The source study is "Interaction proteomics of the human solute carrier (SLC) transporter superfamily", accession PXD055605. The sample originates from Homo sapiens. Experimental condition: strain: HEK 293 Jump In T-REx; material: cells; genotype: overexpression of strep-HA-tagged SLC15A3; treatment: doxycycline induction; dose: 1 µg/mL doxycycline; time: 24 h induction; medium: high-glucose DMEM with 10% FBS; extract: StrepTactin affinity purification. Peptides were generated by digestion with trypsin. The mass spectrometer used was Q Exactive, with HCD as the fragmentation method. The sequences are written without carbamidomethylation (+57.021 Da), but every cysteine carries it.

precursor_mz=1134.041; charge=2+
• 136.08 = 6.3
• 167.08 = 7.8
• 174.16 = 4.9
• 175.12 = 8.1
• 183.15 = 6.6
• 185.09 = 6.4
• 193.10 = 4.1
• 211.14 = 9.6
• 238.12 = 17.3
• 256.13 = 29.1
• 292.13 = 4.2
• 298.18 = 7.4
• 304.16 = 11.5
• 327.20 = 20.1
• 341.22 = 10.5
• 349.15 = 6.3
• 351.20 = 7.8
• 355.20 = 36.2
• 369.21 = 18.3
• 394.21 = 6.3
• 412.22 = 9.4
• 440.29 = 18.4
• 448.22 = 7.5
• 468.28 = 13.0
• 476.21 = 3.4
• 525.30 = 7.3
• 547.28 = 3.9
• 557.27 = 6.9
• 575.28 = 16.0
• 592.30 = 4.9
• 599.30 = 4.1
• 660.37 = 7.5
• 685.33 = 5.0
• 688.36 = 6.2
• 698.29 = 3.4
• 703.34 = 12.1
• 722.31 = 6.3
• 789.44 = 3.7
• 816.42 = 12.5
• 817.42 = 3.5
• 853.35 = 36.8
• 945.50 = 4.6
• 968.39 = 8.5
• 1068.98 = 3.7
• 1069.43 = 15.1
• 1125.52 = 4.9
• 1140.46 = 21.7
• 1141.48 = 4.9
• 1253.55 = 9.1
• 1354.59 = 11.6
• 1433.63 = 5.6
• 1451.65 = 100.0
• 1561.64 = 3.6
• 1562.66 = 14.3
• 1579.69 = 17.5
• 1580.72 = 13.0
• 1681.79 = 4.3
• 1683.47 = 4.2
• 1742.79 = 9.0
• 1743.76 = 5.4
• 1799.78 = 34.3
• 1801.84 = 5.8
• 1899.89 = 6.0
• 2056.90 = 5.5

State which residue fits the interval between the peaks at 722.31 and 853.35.
The spacing comes out at 131.04. That corresponds to methionine (M), residue mass 131.04.

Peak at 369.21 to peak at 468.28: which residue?
The residue matching the gap of 99.07 is valine (V), residue mass 99.07.

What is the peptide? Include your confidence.
IPSAVGYQPTLATDMGTMQ[Deamidated]ER [95%]

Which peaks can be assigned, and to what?
m/z 136.08: imm Y
m/z 167.08: internal PS-H2O
m/z 175.12: y1
m/z 183.15: a2
m/z 185.09: internal PS
m/z 211.14: b2
m/z 238.12: internal PSA-H2O
m/z 256.13: internal PSA
m/z 292.13: internal YQ
m/z 298.18: b3
m/z 304.16: y2
m/z 341.22: a4
m/z 349.15: internal GYQ
m/z 351.20: b4-H2O
m/z 355.20: internal PSAV
m/z 369.21: b4
m/z 412.22: internal PSAVG
m/z 440.29: a5
m/z 448.22: internal VGYQ
m/z 468.28: b5
m/z 525.30: b6
m/z 575.28: internal PSAVGY
m/z 599.30: internal PTLATD
m/z 660.37: a7
m/z 688.36: b7
m/z 722.31: y6
m/z 816.42: b8
m/z 853.35: y7
m/z 968.39: y8
m/z 1068.98: y20-NH3++
m/z 1069.43: y9
m/z 1125.52: precursor-NH3++
m/z 1140.46: y10
m/z 1253.55: y11
m/z 1354.59: y12
m/z 1433.63: y13-H2O
m/z 1451.65: y13
m/z 1562.66: y14-NH3
m/z 1579.69: y14
m/z 1742.79: y15
m/z 1799.78: y16
m/z 2056.90: y19

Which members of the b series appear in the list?
b2, b3, b4, b5, b6, b7 and b8.

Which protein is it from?
ATP synthase F(1) complex subunit beta, mitochondrial (ATP5F1B, P06576), residues 325 to 345.

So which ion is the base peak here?
The peak at m/z 1451.65 is the ion y13, which here means the last 13 residues (PTLATDMGTMQER), charge 1+.